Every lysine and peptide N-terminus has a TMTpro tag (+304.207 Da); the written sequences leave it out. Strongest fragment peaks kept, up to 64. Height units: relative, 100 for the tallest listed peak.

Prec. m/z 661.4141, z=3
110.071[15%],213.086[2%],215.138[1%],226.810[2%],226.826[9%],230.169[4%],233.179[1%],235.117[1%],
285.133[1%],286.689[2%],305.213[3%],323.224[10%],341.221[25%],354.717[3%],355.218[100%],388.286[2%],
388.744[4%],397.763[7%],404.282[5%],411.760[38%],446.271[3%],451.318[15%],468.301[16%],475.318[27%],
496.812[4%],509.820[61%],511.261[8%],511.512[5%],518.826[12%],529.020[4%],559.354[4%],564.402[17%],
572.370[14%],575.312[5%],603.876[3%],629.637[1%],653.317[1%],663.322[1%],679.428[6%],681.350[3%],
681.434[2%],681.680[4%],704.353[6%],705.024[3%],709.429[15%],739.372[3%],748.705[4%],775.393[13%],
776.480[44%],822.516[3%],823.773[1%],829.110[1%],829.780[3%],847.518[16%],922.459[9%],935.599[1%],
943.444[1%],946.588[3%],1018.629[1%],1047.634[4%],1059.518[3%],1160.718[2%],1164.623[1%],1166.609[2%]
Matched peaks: y1 +K (451.318) | y2 +L (564.402) | y3 +D (679.428) | y4 +P (776.480) | y4²⁺ (388.744) | y5 +A (847.518) | y6 +V (946.588) | y7 +T (1047.634) | y8 +L (1160.718) | b1 +V (404.282) | b2 +A (475.318) | b3 +P (572.370) | b4 +H (709.429) | b4²⁺ (355.218) | b5 +I (822.516) | b5²⁺ (411.760) | b6 +L (935.599) | b6²⁺ (468.301) | b7²⁺ +T (518.826) | b9²⁺ +VA (603.876) | b7-H2O (1018.629) | b7-H2O²⁺ (509.820) | b8-H2O²⁺ (559.354) | a4 (681.434) | int(PD) (213.086) | int(LT) (215.138) | int(PH) (235.117) | imm H (110.071) | whole tag (305.213)
Proposed sequence: VAPHILTVAPDLK (prob. 0.99)
PTMs: only the fixed ones
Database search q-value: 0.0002
Protein's organism: Bdellovibrio bacteriovorus
Neutral mass: 1981.220 Da

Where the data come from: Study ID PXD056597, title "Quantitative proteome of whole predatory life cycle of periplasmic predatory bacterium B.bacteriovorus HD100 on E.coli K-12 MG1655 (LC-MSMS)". Taxon: Bdellovibrio bacteriovorus HD100. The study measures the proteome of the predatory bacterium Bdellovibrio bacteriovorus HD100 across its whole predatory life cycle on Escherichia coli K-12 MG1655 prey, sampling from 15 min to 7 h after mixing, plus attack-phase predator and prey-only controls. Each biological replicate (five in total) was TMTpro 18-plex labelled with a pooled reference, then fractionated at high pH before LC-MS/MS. Sample details: strain: HD100 and K-12 MG1655; material: cell pellet; genotype: wild type; medium: Ca/HEPES buffer. Digestion was done with trypsin. The instrument used was Orbitrap Fusion Lumos.